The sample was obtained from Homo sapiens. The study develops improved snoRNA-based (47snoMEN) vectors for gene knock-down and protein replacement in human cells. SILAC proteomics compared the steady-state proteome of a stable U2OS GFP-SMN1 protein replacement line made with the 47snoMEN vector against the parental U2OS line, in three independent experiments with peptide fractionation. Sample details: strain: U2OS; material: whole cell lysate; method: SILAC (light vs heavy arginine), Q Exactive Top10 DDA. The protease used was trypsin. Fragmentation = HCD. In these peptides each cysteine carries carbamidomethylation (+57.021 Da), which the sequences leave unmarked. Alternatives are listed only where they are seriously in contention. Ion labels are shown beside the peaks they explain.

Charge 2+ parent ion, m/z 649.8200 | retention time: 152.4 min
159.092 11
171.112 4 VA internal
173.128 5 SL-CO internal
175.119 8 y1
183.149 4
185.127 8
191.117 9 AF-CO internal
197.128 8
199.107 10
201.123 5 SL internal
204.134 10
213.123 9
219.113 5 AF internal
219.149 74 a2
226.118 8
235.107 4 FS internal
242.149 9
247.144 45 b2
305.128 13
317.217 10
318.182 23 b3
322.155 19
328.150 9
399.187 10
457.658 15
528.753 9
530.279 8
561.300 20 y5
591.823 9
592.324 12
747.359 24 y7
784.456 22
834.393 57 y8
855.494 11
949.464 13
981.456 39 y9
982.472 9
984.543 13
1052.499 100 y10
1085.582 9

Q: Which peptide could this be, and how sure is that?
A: FVAFSGEGQ(deam)SLR
Match confidence: near certain, 99%

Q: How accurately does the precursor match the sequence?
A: By calculation the m/z is 649.8224, which means an error of -3.7 ppm.

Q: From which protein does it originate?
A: Ubiquitin recognition factor in ER-associated degradation protein 1 (UFD1, Q92890), residues 290 to 301.

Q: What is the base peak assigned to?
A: m/z 1052.499 represents y10, namely the last 10 residues (AFSGEGQSLR), charge 1+.

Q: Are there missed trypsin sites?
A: No missed cleavages.